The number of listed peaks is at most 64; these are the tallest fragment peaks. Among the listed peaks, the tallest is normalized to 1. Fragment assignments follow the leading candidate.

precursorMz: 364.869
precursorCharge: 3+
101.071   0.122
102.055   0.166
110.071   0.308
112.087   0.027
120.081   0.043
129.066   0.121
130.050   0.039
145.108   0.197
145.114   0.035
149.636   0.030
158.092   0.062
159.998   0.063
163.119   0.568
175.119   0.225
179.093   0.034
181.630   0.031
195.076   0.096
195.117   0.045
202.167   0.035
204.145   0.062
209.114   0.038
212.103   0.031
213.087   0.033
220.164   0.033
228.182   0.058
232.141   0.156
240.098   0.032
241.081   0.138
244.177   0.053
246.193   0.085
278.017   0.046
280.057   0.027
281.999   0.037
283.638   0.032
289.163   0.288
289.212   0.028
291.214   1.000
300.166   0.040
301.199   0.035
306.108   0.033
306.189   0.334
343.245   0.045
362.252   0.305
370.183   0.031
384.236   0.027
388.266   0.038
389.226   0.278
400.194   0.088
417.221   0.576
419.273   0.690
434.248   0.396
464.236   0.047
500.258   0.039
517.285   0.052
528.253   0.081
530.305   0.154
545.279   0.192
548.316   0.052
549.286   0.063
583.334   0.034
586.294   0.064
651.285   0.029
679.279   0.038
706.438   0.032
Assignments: 101.071 imm Q | 102.055 imm E | 129.066 int. GA | 145.108 tag ion | 181.630 y2++ | 204.145 a1 | 232.141 b1 | 289.163 b2 | 291.214 y1 | 362.252 y2 | 389.226 a3 | 400.194 b3-NH3 | 417.221 b3 | 419.273 y3 | 517.285 a4 | 528.253 b4-NH3 | 530.305 y4-H2O | 545.279 b4 | 548.316 y4
Candidate peptides:
* [+144.1021]-SGQQEGAK[+144.1021] - 0.99
Molecular formula: C39[13C]6H77N13[15N]2O16 | Explained intensity: 56% | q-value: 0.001 | Source protein: Aldehyde dehydrogenase, mitochondrial (Aldh2, P47738) | Species: Mus musculus | Neutral mass: 1091.585 Da

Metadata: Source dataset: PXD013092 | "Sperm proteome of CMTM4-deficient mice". Source organism: Mus musculus. Experimental condition: material: sperm; itraq mix: Cmtm4 knockout and wild type. Protein digestion was performed with trypsin. Recorded on Q Exactive.